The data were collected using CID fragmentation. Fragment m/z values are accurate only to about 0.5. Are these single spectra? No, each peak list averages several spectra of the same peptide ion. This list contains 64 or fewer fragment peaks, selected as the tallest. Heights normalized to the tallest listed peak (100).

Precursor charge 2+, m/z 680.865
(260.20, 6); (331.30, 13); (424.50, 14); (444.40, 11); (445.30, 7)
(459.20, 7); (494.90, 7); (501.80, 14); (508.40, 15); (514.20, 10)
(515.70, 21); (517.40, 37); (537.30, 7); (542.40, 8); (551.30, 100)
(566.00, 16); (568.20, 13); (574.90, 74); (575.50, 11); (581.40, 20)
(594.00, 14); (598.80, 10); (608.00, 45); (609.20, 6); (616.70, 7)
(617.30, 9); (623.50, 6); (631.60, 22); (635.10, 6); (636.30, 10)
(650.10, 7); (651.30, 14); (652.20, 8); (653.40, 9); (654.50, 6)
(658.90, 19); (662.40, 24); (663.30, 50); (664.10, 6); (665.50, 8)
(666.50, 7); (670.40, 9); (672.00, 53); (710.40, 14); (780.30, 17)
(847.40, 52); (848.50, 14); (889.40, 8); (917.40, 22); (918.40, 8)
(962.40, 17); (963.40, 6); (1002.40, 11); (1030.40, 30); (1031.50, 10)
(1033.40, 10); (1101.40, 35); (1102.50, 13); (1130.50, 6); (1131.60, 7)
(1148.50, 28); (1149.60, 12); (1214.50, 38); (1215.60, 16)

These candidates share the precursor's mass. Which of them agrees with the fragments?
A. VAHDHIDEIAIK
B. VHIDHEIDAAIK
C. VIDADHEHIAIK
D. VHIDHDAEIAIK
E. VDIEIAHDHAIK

(C)

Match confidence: 99%
What each peak is:
- 551.30: b10++
- 574.90: y10++
- 672.00: precursor-H2O++
- 847.40: y7
- 608.00: b11++
- 1214.50: b11
- 517.40: y9++
- 1101.40: b10
- 1030.40: b9
- 1148.50: y10
- 917.40: b8
- 515.70: b9++
- 581.40: y5
- 780.30: b7
- 962.40: y8
- 1215.60: b11 13C
- 848.50: y7 13C
- 710.40: y6
- 651.30: b6
- 331.30: y3
- 1102.50: b10 13C
- 1149.60: y10 13C
- 1002.40: a9
- 1031.50: b9 13C
- 514.20: b5
- 1033.40: y9
- 889.40: a8
- 918.40: b8 13C
- 459.20: b8++
- 1131.60: y10-NH3
- 260.20: y2
- 963.40: y8 13C
- 1130.50: y10-H2O